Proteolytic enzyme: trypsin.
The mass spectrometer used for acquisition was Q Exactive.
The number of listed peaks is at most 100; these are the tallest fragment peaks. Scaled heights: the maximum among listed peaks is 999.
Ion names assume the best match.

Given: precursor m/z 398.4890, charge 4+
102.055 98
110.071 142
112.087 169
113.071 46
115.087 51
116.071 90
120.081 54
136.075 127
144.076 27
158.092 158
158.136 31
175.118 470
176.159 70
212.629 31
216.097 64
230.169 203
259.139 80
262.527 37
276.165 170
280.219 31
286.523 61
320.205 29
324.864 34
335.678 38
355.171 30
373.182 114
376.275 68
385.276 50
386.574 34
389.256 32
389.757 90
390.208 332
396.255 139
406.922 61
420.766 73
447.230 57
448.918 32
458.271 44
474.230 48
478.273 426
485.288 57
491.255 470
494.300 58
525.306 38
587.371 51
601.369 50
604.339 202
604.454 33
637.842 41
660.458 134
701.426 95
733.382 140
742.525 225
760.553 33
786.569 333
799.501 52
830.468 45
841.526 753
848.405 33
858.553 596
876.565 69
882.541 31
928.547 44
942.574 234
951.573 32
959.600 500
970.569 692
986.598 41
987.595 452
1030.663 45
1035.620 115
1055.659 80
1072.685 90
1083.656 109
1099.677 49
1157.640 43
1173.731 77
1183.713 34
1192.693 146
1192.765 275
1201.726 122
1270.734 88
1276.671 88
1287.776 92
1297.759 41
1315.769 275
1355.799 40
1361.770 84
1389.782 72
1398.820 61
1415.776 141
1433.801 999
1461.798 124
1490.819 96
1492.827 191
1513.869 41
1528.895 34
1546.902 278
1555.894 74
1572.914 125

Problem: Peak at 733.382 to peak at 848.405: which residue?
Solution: gap=115.023; residue=aspartate (D); residue mass=115.027

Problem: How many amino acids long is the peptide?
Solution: A total of 9 residues.

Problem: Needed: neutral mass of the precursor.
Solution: It comes to 1589.927 Da, via (m/z − 1.00728) × 4.

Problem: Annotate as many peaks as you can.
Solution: 175.12 y1 +R, 276.17 y2 +T, 390.21 y3 +N, 491.26 y4 +T, 604.34 y5 +L, 733.38 y6 +E, 848.41 y7 +D, 858.55 b3 +(tmt)-K(tmt)RD, 987.60 b4 +E, 494.30 b4^2, 1201.73 b6 +LT, 601.37 b6^2, 1315.77 b7 +N, 158.09 y1-NH3, 259.14 y2-NH3, 373.18 y3-NH3, 474.23 y4-NH3, 841.53 b3-NH3, 970.57 b4-NH3, 1083.66 b5-NH3, 1183.71 b6-H2O, 1297.76 b7-H2O, 959.60 a4, 1173.73 a6, 1287.78 a7, 216.10 internal TN, 102.06 Imm-E, 112.09 Imm-R-NH3, 230.17 tag ion

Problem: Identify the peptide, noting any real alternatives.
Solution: {"(tmt)-K(tmt)RDELTNTR": 0.99}